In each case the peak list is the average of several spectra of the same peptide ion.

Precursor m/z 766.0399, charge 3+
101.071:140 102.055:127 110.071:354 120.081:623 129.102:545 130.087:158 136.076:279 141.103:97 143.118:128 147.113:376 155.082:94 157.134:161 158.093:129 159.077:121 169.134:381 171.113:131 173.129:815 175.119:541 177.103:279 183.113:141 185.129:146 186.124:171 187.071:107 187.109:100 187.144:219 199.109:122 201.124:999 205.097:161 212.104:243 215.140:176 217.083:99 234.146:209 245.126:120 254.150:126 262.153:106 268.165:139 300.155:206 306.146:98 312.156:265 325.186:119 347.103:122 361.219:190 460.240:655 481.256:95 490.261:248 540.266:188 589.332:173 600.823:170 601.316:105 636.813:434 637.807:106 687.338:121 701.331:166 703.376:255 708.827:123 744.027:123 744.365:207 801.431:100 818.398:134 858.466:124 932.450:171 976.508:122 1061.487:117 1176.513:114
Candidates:
1) NLPADEVPVGKDENDNVEVSR 0.99
PTMs: none
Elemental formula: C95H154N28O38
Theoretical neutral mass: 2295.0979 Da
Matched intensity: 18%
From protein: Serine--tRNA ligase (serS, P0A8L1)
Residues: 105-125
Fragment assignments:
- 102.055: imm(E)
- 158.093: y1-NH3
- 175.119: y1
- 245.126: y2-NH3
- 262.153: y2
- 325.186: b3
- 361.219: y3
- 490.261: y4
- 589.332: y5
- 703.376: y6
- 818.398: y7
- 932.450: y8
- 1061.487: y9
- 1176.513: y10

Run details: In terms of species, the sample is from Escherichia coli. These are HCD spectra.